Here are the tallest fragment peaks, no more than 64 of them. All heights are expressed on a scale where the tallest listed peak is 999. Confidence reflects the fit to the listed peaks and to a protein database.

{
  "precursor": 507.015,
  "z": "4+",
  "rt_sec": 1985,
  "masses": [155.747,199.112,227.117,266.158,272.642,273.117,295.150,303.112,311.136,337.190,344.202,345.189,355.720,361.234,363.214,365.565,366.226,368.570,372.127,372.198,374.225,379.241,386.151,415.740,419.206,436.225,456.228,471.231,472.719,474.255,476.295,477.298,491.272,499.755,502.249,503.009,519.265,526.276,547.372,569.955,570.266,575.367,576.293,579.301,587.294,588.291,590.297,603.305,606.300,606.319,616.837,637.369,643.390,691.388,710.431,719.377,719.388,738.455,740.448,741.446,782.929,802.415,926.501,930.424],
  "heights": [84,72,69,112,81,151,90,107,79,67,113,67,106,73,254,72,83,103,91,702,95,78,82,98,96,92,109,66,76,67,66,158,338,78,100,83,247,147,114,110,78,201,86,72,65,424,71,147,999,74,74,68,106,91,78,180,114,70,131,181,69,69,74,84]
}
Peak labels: 227.12 = b2-NH3, 273.12 = int. TNG, 303.11 = int. NGM, 344.20 = a3, 363.21 = int. PHK, 372.20 = b3, 436.23 = y11+++, 476.30 = int. PHKL, 491.27 = a4, 502.25 = b4-NH3, 519.27 = b4, 526.28 = int. YPHK, 575.37 = int. PHKLV, 588.29 = b5-H2O, 603.31 = y10++, 606.30 = b5, 643.39 = y5, 691.39 = a6, 719.39 = b6, 740.45 = y6, 802.42 = b7-H2O
Proposed peptide: RSQFSLTNGMYPHKLVF [0.90]
Elemental formula: C93H141N25O24S; Calculated monoisotopic mass: 2024.0302 Da; Intensity explained: 55%; Backbone bonds with an ion: 7 of 16; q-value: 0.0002; Protein: Large ribosomal subunit protein eL6 (Rpl6, P47911); Position in protein: 280-296

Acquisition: Organism of origin: Mus musculus. Sample details: material: cerebellum; extract: endogenous peptide extract. A protease was not used on the sample before the peptides were measured. The data come from timsTOF HT.